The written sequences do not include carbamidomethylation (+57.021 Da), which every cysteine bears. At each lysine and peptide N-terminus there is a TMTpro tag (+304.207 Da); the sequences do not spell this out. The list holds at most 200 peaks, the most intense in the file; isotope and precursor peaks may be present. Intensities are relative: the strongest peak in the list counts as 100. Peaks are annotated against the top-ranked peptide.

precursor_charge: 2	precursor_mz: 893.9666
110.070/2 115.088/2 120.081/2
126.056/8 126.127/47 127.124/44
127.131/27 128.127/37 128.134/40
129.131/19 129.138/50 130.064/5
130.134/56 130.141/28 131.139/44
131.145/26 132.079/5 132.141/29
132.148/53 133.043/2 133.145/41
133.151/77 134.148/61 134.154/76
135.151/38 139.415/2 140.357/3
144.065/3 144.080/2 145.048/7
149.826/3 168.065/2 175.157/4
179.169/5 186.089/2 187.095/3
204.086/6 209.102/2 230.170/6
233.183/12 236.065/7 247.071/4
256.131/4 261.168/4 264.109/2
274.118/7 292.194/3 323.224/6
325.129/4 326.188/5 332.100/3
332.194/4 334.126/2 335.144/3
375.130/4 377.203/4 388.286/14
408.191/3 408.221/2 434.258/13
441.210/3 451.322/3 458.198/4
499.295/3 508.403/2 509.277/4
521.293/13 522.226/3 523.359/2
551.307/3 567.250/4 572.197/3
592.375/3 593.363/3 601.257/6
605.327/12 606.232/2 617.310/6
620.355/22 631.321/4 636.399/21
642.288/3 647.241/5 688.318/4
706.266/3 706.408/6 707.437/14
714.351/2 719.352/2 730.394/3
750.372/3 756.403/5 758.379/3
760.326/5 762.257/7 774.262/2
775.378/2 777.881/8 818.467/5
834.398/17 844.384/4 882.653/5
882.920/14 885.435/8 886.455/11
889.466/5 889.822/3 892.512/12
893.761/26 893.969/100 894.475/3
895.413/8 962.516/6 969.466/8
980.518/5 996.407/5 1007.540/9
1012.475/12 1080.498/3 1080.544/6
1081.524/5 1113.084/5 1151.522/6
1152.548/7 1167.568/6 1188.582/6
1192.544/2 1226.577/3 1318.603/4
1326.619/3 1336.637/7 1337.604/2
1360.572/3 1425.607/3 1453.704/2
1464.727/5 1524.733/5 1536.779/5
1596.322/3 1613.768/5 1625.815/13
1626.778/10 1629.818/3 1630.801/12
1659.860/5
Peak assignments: y1 (451.322) | y3 (636.399) | y4 (707.437) | y7 (1007.540) | y8 (1167.568) | b1 (434.258) | b2 (521.293) | b3 (620.355) | b7 (1080.498) | b8 (1151.522) | b10 (1336.637) | y5-NH3 (818.467) | b10-H2O (1318.603) | parent-NH3++ (885.435) | parent++ (893.969) | internal-VCD (375.130) | C(cam) immonium (133.043) | reporter (126.127) | reporter (127.124) | reporter (127.131) | reporter (128.127) | reporter (128.134) | reporter (129.131) | reporter (129.138) | reporter (130.134) | reporter (130.141) | reporter (131.139) | reporter (131.145) | reporter (132.141) | reporter (132.148) | reporter (133.145) | reporter (133.151) | reporter (134.148) | reporter (134.154) | reporter (135.151) | parent++ isotope (894.475)
Suggested sequence: ESVCDGQAGQK
Reliability: 0.99
Modifications: only the fixed ones
Elemental formula: C61[13C]14H125N17[15N]4O26S
Calculated mass: 1785.9176 Da
Error: +0.6 ppm
Explained intensity: 65%
Bonds covered: 7 of 10
From protein: Isoform 2 of Breast carcinoma-amplified sequence 1 (BCAS1, O75363-2)
Protein positions: 314-324
Protein's organism: Homo sapiens
Neutral mass: 1785.919 Da

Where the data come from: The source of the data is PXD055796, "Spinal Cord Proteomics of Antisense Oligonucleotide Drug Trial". The sample is from Homo sapiens. Proteolysis was carried out with trypsin. The fragmentation method was HCD, and the measurements were made on Orbitrap Astral.